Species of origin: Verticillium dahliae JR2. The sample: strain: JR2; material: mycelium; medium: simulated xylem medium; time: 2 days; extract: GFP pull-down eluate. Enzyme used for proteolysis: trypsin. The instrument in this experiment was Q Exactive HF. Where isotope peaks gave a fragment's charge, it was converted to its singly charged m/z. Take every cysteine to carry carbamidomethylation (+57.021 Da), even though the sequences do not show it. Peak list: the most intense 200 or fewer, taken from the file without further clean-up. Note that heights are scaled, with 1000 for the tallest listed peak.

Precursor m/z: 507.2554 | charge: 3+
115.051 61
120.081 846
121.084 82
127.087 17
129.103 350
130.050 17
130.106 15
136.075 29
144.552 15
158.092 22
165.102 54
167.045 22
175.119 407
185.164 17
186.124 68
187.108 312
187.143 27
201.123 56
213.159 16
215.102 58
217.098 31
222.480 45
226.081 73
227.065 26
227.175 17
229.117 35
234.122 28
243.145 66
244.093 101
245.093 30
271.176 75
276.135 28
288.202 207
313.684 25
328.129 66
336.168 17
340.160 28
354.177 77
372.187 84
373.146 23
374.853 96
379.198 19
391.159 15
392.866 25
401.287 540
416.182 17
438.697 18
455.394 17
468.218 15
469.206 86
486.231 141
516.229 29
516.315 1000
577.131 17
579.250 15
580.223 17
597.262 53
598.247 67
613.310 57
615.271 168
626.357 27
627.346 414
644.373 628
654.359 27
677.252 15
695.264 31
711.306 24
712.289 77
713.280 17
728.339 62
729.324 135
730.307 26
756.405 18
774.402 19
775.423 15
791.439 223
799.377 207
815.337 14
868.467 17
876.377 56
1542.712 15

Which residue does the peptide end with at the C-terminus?
It is arginine (R).

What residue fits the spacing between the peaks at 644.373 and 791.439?
A difference of 147.066 is observed; it matches phenylalanine (F), residue mass 147.068.

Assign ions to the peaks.
115.05 -> b2, 120.08 -> imm F, 121.08 -> imm F 13C, 158.09 -> y1-17, 175.12 -> y1, 186.12 -> internal-GK, 201.12 -> internal-DL-28, 226.08 -> internal-EN-18, 227.18 -> internal-LL, 229.12 -> internal-DL, 243.15 -> b3, 244.09 -> internal-EN, 271.18 -> y2-17, 276.14 -> internal-FQ, 288.20 -> y2, 313.68 -> y5-18^2, 354.18 -> b4-18, 372.19 -> b4, 391.16 -> internal-ENF, 401.29 -> y3, 438.70 -> b8^2, 468.22 -> b5-18, 469.21 -> b5-17, 486.23 -> b5, 516.32 -> y4, 597.26 -> b6-18, 598.25 -> b6-17, 615.27 -> b6, 626.36 -> y5-18, 627.35 -> y5-17, 644.37 -> y5, 711.31 -> b7-18, 712.29 -> b7-17, 729.32 -> b7, 791.44 -> y6, 876.38 -> b8

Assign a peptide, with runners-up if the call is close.
GGKENENFQDLLR
Conf.: secure, 99%

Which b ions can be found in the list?
b2, b3, b4, b5, b6, b7 and b8.

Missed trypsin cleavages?
The missed-cleavage count is 1, with no cut after K3.

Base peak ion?
m/z 516.315 corresponds to y4, i.e. the last 4 residues (DLLR), charge 1+.